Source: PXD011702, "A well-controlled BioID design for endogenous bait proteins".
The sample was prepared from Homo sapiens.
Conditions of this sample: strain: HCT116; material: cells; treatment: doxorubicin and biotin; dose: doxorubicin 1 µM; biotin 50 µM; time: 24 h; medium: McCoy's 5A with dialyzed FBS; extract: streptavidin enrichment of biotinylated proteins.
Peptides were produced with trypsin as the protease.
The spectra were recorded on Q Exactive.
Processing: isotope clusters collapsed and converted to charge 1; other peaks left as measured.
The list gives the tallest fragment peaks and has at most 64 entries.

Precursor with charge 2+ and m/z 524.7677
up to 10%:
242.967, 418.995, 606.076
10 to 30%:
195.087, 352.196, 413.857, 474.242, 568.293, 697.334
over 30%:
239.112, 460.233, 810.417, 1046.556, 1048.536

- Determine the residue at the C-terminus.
  The residue is arginine (R).

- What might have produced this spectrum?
  THLEHQQR
Conf.: confident

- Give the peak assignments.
  * 239.112 = b2
* 352.196 = b3
* 474.242 = y7++
* 568.293 = y4
* 697.334 = y5
* 810.417 = y6